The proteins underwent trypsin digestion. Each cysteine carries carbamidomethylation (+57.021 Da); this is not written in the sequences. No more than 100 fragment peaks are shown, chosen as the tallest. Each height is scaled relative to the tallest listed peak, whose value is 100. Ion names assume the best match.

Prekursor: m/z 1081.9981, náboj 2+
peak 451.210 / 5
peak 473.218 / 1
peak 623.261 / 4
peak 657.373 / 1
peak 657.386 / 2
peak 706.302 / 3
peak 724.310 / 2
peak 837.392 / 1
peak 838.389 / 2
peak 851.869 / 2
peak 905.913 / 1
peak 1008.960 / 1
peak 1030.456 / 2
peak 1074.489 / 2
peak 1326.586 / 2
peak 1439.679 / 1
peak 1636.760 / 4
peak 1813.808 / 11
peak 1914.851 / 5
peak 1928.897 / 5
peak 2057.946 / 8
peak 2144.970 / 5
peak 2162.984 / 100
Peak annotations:
* 2162.984 = p
* 1813.808 = y16
* 2057.946 = b18
* 451.210 = b4
* 1914.851 = y17
* 1928.897 = b17
* 623.261 = b6
* 706.302 = b7-H2O
* 724.310 = b7
* 851.869 = b15^2
* 1326.586 = y11
* 657.386 = y6
* 837.392 = b8
* 1439.679 = y12
Hits: {"FTTTGDTICDEQHPVILES": 0.99}
Chemical formula: C92H143N23O35S
Precursor error: -1.0 ppm
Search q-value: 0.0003
Neutral mass: 2161.982 Da
Specificity: one end was not made by the enzyme
Order taken from the database: F1-T2, G5-D6, C9-H13, P14-V15